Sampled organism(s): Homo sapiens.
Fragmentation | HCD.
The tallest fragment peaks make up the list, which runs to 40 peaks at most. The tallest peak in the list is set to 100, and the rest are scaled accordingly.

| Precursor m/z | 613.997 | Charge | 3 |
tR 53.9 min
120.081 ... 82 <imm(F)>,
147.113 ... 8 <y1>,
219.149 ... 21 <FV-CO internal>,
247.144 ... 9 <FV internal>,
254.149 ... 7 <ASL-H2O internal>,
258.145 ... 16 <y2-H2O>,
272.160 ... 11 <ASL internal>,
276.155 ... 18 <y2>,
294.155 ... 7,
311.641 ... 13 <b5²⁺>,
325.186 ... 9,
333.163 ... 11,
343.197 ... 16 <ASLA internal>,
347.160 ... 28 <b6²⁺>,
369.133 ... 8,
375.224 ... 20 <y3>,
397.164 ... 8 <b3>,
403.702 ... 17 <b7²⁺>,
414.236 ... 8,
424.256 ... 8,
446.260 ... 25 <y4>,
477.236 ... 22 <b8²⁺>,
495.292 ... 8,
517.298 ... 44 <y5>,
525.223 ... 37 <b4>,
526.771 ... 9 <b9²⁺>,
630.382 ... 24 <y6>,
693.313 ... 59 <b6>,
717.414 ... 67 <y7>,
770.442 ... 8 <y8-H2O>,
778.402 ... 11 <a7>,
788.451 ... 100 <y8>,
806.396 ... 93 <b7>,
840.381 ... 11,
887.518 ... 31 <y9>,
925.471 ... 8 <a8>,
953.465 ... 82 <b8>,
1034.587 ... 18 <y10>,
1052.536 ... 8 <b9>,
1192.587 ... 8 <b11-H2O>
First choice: VHC(cam)QPAIFVASLAAVEK
Reliability: 99%
Modified residues: carbamidomethylation on C3; Chemical formula: C83H134N22O23S; Matched intensity: 93%; Source protein: Malonyl-CoA-acyl carrier protein transacylase, mitochondrial (MCAT, Q8IVS2); Species: Homo sapiens; Precursor neutral mass: 1838.969 Da